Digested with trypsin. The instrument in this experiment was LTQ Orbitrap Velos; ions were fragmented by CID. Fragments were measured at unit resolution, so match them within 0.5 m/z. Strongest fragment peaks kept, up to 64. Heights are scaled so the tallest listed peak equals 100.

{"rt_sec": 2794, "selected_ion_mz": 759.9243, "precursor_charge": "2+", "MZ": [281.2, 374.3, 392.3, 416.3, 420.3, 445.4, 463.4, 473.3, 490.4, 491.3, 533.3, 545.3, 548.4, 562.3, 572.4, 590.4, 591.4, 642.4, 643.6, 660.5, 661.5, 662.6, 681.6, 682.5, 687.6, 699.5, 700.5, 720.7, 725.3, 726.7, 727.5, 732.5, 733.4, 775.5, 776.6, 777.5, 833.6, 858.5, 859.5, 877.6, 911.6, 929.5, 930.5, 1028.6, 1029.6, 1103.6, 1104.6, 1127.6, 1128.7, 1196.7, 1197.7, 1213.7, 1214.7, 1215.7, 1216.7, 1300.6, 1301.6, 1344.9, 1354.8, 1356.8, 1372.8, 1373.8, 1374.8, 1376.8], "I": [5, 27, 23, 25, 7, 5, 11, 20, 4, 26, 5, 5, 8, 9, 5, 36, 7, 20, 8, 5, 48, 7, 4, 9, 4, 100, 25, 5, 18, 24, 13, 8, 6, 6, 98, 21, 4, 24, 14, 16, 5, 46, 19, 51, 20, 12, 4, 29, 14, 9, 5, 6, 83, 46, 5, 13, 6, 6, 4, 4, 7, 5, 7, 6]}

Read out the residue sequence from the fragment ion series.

The precursor sits at m/z 759.9243 with charge 2+, so the neutral mass is 1517.834 Da.

y ladder as read from the C-terminus, with water plus a proton (19.018) as the base:
y ion 416.3: +397.3 = a stretch that the mass alone does not identify
y ion 545.3: +129.0 = E
y ion 642.4: +97.1 = P
y ion 858.5: +216.1 = maybe D + T, or E + S; order not shown
y ion 929.5: +71.0 = A
y ion 1028.6: +99.1 = V
y ion 1127.6: +99.0 = V
Between the last y ion and the whole peptide (MH+): 391.2 = S with the terminal +304.21

Beginning at a proton (1.007), read the b ions from the N-terminus:
b1 392.3: +391.3 = S with the terminal +304.21
b2 491.3: +99.0 = V
b3 590.4: +99.1 = V
b4 661.5: +71.1 = A
b5 776.6: +115.1 = D
b6 877.6: +101.0 = T
b8 1103.6: +226.0 = maybe E + P, or L/I + L/I; order not shown
b9 1216.7: +113.1 = L/I
b10 1344.9: +128.2 = Q
Remaining mass between the last b ion and MH+ - H2O: 155.9 = R

Match = [+304.2054]-SVVADTPELQR, mass (calc.) = 1517.836 Da. Caveat: nothing in these steps tells L from I.

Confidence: near certain, 99%
Marked peaks:
776.6 → b5
1028.6 → y9
661.5 → b4
929.5 → y8
590.4 → b3
1127.6 → y10
491.3 → b2
416.3 → y3
858.5 → y7
392.3 → b1
777.5 → b5 13C
1029.6 → y9 13C
473.3 → b2-H2O
642.4 → y5
930.5 → y8 13C
877.6 → b6
1128.7 → y10 13C
1103.6 → b8
463.4 → a2
562.3 → a3
591.4 → b3 13C
662.6 → b4 13C
1344.9 → b10
911.6 → y8-H2O
572.4 → b3-H2O
1216.7 → b9
545.3 → y4
1104.6 → b8 13C